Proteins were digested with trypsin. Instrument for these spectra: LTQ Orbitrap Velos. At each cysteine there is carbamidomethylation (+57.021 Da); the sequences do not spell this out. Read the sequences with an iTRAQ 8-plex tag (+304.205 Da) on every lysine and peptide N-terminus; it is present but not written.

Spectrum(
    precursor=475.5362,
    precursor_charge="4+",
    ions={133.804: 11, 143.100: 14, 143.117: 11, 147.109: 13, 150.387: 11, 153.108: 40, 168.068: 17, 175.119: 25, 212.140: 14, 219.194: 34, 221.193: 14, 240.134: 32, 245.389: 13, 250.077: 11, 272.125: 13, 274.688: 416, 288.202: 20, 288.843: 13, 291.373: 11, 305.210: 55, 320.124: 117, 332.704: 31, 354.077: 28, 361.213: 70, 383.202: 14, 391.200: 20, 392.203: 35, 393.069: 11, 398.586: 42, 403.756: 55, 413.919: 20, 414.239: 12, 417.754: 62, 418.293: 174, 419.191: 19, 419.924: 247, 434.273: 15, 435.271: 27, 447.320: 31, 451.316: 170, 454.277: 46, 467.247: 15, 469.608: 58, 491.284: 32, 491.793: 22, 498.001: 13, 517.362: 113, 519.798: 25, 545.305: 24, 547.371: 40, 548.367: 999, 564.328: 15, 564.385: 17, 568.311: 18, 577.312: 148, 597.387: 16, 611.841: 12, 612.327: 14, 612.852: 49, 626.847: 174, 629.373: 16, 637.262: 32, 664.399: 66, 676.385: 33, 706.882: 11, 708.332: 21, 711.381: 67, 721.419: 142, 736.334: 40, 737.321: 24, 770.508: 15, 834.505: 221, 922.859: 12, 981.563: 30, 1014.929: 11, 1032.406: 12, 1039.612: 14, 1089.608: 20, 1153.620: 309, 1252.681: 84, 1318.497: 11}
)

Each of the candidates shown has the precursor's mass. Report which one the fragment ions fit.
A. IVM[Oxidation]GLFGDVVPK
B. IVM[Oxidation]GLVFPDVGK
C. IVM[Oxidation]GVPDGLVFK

Best fit: A
Count of matched b and y ions: 11 for A, 6 for B and 7 for C.

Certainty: secure, 99%
Annotation:
- 548.367: y2
- 274.688: y2++
- 1153.620: b8
- 834.505: b5
- 418.293: b1
- 451.316: y1
- 721.419: b4
- 320.124: int. FGD
- 517.362: b2
- 1252.681: b9
- 664.399: b3
- 305.210: cleaved tag
- 981.563: b6
- 419.191: int. FGDV
- 770.508: b5-CH4SO
- 272.125: int. GDV